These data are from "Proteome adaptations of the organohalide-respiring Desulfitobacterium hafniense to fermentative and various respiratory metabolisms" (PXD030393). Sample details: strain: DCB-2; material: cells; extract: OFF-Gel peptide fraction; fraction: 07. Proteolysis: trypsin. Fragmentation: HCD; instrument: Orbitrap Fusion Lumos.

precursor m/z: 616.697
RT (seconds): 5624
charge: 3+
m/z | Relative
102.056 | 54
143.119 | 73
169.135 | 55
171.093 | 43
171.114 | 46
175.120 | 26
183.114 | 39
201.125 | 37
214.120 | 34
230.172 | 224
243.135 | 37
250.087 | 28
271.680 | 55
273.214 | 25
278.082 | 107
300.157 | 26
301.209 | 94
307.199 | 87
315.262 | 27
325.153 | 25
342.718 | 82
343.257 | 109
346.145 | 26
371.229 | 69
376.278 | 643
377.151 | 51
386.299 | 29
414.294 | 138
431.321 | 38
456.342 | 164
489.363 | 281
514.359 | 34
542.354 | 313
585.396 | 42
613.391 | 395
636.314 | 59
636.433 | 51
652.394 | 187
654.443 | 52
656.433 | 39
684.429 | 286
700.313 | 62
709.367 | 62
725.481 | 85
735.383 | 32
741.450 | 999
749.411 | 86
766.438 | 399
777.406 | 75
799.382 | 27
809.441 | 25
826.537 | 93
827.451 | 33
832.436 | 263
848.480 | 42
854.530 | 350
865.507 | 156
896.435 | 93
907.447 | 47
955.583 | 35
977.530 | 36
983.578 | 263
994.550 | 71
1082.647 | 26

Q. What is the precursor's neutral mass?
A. Result 1847.069 Da; calc: (m/z − 1.00728) × 3.

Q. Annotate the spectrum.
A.
376.28	y1
489.36	y2
652.39	y3
766.44	y4
865.51	y5
994.55	y6
301.21	b1
414.29	b2
542.35	b3
613.39	b4
684.43	b5
741.45	b6
854.53	b7
983.58	b8
1082.65	b9
749.41	y4-NH3
848.48	y5-NH3
977.53	y6-NH3
273.21	a1
386.30	a2
514.36	a3
585.40	a4
656.43	a5
826.54	a7
955.58	a8
143.12	int(GL-CO)
171.11	int(GL)
214.12	int(VN)
243.14	int(LE)
250.09	int(NM(diox)-CO)
278.08	int(NM(diox))
300.16	int(GLE)
377.15	int(VNM(diox))
102.06	imm. E
230.17	cleaved tag

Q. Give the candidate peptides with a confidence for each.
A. (tmt)-ALQAAGLEVNM(diox)IK(tmt) 0.90

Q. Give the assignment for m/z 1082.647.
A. The ion b9 accounts for m/z 1082.647: the first 9 residues (ALQAAGLEV), charge 1+.

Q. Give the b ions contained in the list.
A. b1, b2, b3, b4, b5, b6, b7, b8 and b9.

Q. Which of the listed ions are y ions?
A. y1, y2, y3, y4, y5 and y6.